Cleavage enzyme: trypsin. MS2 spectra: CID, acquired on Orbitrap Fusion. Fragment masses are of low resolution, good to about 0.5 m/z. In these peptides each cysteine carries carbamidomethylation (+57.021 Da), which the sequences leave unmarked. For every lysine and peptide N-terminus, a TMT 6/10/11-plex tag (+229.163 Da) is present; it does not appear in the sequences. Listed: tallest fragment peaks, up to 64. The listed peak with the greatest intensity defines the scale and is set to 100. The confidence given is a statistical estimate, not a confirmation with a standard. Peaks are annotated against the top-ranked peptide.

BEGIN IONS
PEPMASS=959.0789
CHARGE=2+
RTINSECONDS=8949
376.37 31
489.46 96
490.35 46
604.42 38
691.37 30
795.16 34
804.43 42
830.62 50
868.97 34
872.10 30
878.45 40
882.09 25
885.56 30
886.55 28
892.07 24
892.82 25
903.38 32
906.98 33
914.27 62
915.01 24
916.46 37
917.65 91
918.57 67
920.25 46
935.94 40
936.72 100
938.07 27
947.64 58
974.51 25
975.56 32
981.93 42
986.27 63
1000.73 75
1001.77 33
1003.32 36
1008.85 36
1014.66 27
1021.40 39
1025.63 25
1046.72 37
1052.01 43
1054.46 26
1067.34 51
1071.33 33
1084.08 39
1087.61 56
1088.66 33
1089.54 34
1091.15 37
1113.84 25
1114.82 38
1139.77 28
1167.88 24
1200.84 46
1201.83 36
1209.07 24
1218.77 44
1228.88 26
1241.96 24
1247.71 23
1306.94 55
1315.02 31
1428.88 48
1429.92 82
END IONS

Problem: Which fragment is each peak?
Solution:
y1 376.37
y2 489.46
y3 604.42
b4 691.37
b5 804.43
y5 830.62
b6 917.65
b6+i 918.57
b7 974.51
y7 1000.73
y7+i 1001.77
b8 1087.61
b8+i 1088.66
y8 1113.84
b9 1200.84
b9+i 1201.83
b11 1428.88

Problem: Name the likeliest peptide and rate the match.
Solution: TECALLGLLLDLK
ID confidence: 99%

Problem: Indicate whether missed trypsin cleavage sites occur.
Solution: Count: 0.

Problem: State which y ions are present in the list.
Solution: y1, y2, y3, y5, y7 and y8.